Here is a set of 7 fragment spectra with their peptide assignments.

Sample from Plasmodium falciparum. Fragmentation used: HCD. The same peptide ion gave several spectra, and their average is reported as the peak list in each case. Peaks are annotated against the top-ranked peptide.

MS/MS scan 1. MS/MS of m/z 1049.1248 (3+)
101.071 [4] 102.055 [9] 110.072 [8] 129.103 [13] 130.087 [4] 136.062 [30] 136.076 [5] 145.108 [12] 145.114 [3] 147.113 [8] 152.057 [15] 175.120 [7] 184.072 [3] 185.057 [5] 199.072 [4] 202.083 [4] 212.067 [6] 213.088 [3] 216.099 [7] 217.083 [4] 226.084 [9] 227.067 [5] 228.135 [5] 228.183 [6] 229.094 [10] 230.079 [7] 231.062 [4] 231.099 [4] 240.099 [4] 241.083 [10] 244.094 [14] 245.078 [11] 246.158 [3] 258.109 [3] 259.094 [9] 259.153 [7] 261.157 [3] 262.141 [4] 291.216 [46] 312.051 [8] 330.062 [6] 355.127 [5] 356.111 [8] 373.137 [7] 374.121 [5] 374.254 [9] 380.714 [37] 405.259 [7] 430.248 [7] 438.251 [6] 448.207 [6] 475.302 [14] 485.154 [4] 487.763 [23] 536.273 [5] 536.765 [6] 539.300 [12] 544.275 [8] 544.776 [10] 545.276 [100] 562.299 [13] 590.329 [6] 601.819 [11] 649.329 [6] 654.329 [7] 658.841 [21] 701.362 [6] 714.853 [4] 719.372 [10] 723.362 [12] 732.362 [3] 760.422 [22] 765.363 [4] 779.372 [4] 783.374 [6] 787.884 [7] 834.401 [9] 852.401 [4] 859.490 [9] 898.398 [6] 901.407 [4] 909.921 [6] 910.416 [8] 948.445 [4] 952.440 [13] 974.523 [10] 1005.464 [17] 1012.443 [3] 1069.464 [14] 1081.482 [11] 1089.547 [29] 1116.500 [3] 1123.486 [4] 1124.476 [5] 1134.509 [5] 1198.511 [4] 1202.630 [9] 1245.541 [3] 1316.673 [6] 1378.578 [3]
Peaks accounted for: immonium E (102.055), cleaved tag (145.108), internal-DT-H2O (199.072), internal-ND-CO (202.083), internal-NE-CO (216.099), internal-DT (217.083), internal-NE-H2O (226.084), internal-ED-H2O (227.067), internal-IN (228.135), internal-NN (229.094), internal-ND (230.079), internal-DD (231.062), internal-EE-CO (231.099), internal-EE-H2O (241.083), internal-NE (244.094), internal-ED (245.078), internal-EE (259.094), y1 (291.216), internal-NEE-H2O (355.127), internal-EED-H2O (356.111), internal-NEE (373.137), internal-EED (374.121), y2-CH4SO (374.254), b4^2 (380.714), b5^2 (430.248), y2 (438.251), y3-CH4SO (475.302), b6^2 (487.763), b7-H2O^2 (536.273), b7-NH3^2 (536.765), y3 (539.300), b7^2 (545.276), y4-CH4SO (590.329), b8^2 (601.819), y4 (654.329), b9^2 (658.841), b10-NH3^2 (714.853), y5-CH4SO (719.372), b10^2 (723.362), b4 (760.422), y5-H2O (765.363), b11-NH3^2 (779.372), y5 (783.374), b11^2 (787.884), y6-CH4SO (834.401), b12^2 (852.401), b5 (859.490), y6 (898.398), b13-NH3^2 (901.407), b13^2 (909.921), b13^2+i (910.416), y7-CH4SO (948.445), b6 (974.523), y8-CH4SO (1005.464), y7 (1012.443), y8 (1069.464), b7 (1089.547), y9-CH4SO (1134.509), y9 (1198.511), b8 (1202.630), b9 (1316.673), y11-CH4SO (1378.578)
Suggested sequence: [iTRAQ4plex]-K[iTRAQ4plex]NNDVDDINEEEDEEGNDEDTM[Oxidation]K[iTRAQ4plex] [high]
Molecular formula: C116[13C]9H197N32[15N]3O57S
Explained intensity: 72%
Cleavages seen: 19 of 22

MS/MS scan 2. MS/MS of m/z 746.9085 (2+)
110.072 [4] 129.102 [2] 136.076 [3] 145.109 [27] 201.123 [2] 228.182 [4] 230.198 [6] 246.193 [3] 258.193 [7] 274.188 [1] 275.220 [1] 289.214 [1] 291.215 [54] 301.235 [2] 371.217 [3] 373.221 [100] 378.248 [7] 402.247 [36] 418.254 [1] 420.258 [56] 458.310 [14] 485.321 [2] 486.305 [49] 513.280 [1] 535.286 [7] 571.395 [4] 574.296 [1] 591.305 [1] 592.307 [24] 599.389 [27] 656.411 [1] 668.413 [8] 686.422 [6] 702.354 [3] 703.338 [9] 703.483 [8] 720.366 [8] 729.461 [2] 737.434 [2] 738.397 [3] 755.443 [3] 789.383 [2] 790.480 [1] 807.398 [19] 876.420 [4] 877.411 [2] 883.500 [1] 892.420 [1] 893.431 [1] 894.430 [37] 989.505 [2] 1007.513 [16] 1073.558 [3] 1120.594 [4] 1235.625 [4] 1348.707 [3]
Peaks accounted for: cleaved tag (145.109), internal-LS (201.123), a1 (230.198), b1 (258.193), y1-NH3 (274.188), y1 (291.215), b2 (373.221), y2-H2O (402.247), y2 (420.258), a3 (458.310), b3 (486.305), y3 (535.286), a4 (571.395), y4-H2O (574.296), y4 (592.307), b4 (599.389), b5-H2O (668.413), b5 (686.422), y5-H2O (702.354), y5-NH3 (703.338), y5 (720.366), parent-NH3^2 (738.397), b6-H2O (755.443), y6-H2O (789.383), y6 (807.398), y7-H2O (876.420), y7-NH3 (877.411), b7-H2O (883.500), y7 (894.430), y8-H2O (989.505), y8 (1007.513), b9 (1073.558), y9 (1120.594), y10 (1235.625)
Suggested sequence: [iTRAQ4plex]-IDILSSQGDEK[iTRAQ4plex] [high]
Molecular formula: C58[13C]6H109N15[15N]2O23
Explained intensity: 91%
Cleavages seen: 10 of 10

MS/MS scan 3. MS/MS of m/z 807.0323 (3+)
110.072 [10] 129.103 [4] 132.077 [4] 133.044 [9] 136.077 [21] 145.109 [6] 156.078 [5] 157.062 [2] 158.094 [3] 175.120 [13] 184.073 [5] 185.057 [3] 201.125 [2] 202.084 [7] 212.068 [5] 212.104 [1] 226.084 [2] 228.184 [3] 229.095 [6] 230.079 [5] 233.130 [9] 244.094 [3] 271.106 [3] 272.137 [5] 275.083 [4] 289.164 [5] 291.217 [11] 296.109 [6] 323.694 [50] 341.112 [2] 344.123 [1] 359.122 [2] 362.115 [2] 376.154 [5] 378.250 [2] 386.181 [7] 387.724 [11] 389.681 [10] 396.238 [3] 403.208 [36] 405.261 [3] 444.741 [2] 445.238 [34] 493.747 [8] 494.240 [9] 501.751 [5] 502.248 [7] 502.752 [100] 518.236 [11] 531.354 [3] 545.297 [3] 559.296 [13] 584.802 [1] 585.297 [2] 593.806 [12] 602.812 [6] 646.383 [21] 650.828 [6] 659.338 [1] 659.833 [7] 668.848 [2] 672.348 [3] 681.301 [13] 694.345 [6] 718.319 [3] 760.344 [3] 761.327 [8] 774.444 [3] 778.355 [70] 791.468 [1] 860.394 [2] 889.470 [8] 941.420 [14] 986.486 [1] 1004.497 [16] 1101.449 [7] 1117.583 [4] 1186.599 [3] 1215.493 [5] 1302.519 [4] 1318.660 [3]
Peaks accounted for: immonium C(cam) (133.044), immonium Y (136.077), cleaved tag (145.109), y1-NH3 (158.094), y1 (175.120), internal-SN-H2O (184.073), internal-LS (201.125), internal-SN (202.084), internal-NN (229.095), internal-ND (230.079), internal-DQ (244.094), y2-NH3 (272.137), internal-NC[Carbamidomethyl] (275.083), y2 (289.164), b3^2 (323.694), internal-DNN (344.123), internal-DQD (359.122), internal-SNC[Carbamidomethyl] (362.115), internal-PYD (376.154), y3-NH3 (386.181), b4^2 (387.724), y6^2 (389.681), y3 (403.208), b5^2 (445.238), b6-H2O^2 (493.747), b6-NH3^2 (494.240), b6^2 (502.752), y4 (518.236), b2 (531.354), b7^2 (559.296), b8-H2O^2 (593.806), b8^2 (602.812), b3 (646.383), b9-H2O^2 (650.828), b9^2 (659.833), y5 (681.301), y6-H2O (760.344), y6-NH3 (761.327), b4 (774.444), y6 (778.355), b5 (889.470), y7 (941.420), b6-H2O (986.486), b6 (1004.497), y8 (1101.449), b7 (1117.583), b8-H2O (1186.599), y9 (1215.493), y10 (1302.519), b9 (1318.660)
Suggested sequence: [iTRAQ4plex]-K[iTRAQ4plex]NDQDDLSNC[Carbamidomethyl]YPYDNNR [high]
Molecular formula: C94[13C]6H151N29[15N]2O37S
Explained intensity: 84%
Cleavages seen: 15 of 16

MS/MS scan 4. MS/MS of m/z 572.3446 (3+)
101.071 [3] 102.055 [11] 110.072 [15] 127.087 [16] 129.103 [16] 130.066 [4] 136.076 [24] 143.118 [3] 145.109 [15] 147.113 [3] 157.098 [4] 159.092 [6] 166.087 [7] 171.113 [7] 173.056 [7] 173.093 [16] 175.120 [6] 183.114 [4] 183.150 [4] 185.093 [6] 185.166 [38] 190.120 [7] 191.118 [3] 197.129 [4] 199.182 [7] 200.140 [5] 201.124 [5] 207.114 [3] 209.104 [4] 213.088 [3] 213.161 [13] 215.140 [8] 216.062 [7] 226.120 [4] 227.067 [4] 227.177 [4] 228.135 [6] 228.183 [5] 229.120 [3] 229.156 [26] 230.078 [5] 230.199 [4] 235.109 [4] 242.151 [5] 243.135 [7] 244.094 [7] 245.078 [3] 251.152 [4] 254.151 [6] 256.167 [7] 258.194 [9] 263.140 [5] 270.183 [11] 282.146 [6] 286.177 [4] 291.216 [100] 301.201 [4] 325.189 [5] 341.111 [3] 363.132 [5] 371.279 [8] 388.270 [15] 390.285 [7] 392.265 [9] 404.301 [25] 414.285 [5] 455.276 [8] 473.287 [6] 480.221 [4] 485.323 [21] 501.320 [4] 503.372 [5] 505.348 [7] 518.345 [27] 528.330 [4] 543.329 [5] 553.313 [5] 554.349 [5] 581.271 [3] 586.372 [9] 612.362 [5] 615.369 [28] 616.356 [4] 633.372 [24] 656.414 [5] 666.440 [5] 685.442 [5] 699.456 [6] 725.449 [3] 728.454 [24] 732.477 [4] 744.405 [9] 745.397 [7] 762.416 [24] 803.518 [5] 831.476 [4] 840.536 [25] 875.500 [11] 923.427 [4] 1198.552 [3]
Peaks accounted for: immonium E (102.055), cleaved tag (145.109), a1 (230.199), b1 (258.194), y1 (291.216), b2 (371.279), y2 (404.301), b3 (485.323), y3-NH3 (501.320), y3 (518.345), y4-H2O (615.369), y4 (633.372), y5-H2O (744.405), y5-H2O+i (745.397), y5 (762.416), b6 (840.536), y6 (875.500)
Suggested sequence: [iTRAQ4plex]-LLNELLIEDNIK[iTRAQ4plex] [high]
Molecular formula: C72[13C]6H135N17[15N]2O23
Explained intensity: 38%
Cleavages seen: 9 of 11

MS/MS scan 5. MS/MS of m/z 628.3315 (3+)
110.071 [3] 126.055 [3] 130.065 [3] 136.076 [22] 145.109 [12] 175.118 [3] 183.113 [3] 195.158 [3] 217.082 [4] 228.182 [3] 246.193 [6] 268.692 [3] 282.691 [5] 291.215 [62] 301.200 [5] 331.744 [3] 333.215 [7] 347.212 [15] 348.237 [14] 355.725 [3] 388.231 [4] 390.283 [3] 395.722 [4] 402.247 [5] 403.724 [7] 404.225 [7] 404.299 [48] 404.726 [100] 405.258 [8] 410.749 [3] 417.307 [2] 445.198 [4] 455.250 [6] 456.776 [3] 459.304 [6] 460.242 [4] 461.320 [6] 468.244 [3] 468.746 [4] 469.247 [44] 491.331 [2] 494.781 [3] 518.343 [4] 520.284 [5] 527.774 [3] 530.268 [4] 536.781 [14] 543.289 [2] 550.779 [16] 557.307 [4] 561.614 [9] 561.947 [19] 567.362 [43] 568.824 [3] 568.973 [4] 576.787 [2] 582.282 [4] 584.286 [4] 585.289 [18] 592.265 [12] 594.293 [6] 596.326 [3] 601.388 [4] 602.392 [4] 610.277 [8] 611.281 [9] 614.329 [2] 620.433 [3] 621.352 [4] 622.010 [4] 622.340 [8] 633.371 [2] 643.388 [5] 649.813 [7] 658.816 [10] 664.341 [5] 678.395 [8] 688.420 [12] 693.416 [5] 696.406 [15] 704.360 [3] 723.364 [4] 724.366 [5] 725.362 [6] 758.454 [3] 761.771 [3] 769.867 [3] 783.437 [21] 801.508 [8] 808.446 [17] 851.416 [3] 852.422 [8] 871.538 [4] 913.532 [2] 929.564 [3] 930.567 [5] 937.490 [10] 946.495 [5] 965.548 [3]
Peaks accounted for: immonium Y (136.076), cleaved tag (145.109), internal-SE (217.082), b2^2 (282.691), y1 (291.215), b3^2 (347.212), b4-H2O^2 (395.722), y2 (404.299), b4^2 (404.726), b1 (417.307), b5-H2O^2 (460.242), b5^2 (469.247), b6^2 (550.779), y3 (567.362), b7-H2O^2 (585.289), b7^2 (594.293), b8-H2O^2 (649.813), b8^2 (658.816), y4-H2O (678.395), b3 (693.416), y4 (696.406), y5 (783.437), b4 (808.446), b5 (937.490), y6 (946.495)
Suggested sequence: [iTRAQ4plex]-K[iTRAQ4plex]FEDEYSEYLK[iTRAQ4plex] [high]
Molecular formula: C79[13C]9H131N16[15N]3O26
Explained intensity: 58%
Cleavages seen: 10 of 10

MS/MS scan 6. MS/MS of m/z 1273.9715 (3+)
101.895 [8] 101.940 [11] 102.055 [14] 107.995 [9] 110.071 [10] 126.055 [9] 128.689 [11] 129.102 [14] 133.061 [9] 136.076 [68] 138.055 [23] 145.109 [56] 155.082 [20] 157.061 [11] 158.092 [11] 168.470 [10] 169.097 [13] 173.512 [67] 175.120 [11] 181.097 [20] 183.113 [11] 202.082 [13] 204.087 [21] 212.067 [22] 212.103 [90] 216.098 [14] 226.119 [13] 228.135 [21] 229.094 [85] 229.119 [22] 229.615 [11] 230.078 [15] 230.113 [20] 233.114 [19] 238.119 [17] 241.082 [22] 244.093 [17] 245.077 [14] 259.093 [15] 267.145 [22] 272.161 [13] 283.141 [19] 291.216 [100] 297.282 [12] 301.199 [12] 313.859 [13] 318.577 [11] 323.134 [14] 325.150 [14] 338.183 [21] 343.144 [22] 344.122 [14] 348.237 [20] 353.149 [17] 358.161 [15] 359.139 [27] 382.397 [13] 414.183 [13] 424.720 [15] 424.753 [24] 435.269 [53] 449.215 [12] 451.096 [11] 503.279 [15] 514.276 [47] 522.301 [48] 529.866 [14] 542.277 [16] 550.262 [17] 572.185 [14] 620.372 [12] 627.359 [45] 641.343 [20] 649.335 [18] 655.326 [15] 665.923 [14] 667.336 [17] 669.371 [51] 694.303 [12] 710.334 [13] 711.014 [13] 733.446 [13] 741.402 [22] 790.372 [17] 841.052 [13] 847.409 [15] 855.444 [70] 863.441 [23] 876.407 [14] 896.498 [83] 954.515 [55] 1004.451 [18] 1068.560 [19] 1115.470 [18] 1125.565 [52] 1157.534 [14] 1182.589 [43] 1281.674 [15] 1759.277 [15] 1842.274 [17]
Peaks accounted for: cleaved tag (145.109), internal-GGI (228.135), internal-NGG (229.094), y1 (291.216), y2 (348.237), y3 (435.269), b4 (514.276), y4 (522.301), b5 (627.359), y5 (669.371), b6 (741.402), b7 (855.444), y8 (896.498), b8 (954.515), b9 (1068.560), b11 (1281.674)
Suggested sequence: [iTRAQ4plex]-GPTNINNVNNVNNVNNNIFNNSAVNNGGIFSSGK[iTRAQ4plex] [fairly high]
Molecular formula: C155[13C]6H255N51[15N]2O55
Explained intensity: 34%
Cleavages seen: 13 of 33

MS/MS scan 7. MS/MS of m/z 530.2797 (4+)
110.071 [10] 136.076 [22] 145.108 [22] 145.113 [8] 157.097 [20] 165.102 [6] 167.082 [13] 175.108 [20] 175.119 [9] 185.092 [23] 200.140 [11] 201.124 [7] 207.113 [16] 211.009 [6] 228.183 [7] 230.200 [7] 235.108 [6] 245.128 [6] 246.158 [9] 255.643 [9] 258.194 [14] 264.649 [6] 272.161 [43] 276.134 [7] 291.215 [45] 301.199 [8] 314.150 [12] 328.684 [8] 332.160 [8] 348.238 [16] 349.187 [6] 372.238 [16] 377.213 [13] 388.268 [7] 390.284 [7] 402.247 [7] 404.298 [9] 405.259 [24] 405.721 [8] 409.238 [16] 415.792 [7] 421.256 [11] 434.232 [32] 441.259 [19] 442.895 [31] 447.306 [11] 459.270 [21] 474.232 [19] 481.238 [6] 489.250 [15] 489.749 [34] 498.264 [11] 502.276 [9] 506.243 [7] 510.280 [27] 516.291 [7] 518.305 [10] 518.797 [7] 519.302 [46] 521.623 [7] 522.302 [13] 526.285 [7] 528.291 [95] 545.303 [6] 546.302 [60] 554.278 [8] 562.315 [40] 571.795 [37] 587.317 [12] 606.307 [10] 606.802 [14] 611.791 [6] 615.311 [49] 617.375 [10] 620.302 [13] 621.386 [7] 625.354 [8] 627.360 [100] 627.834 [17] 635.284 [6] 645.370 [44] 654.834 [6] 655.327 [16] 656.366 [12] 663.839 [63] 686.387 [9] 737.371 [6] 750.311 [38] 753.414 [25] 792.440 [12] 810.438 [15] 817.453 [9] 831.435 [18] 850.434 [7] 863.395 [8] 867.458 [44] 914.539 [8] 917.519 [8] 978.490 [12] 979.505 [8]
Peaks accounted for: immonium H (110.071), cleaved tag (145.108), internal-PS-CO (157.097), internal-PS-H2O (167.082), internal-PS (185.092), internal-SF-CO (207.113), a1 (230.200), internal-SF (235.108), internal-FP (245.128), b1 (258.194), internal-FQ (276.134), y1 (291.215), internal-FPS-H2O (314.150), y4^2 (328.684), internal-FPS (332.160), b2 (372.238), y5^2 (377.213), y2 (405.259), y6^2 (405.721), y7^2 (434.232), b3-H2O (441.259), y11^3 (442.895), b3 (459.270), y8-NH3^2 (489.749), y8^2 (498.264), y3-NH3 (502.276), a4 (518.305), y3 (519.302), b4-H2O (528.291), b4 (546.302), y9^2 (571.795), y10-H2O^2 (606.307), y10-NH3^2 (606.802), y10^2 (615.311), a5 (617.375), b5-H2O (627.360), b5 (645.370), y11-H2O^2 (654.834), y11-NH3^2 (655.327), y4 (656.366), y11^2 (663.839), y12^2 (737.371), y5 (753.414), b6 (792.440), y6 (810.438), y7-NH3 (850.434), y7 (867.458), y8-NH3 (978.490), y8-NH3+i (979.505)
Suggested sequence: [iTRAQ4plex]-INSSVFPSFQGGPHNNK[iTRAQ4plex] [high]
Molecular formula: C89[13C]6H144N26[15N]2O27
Explained intensity: 65%
Cleavages seen: 16 of 16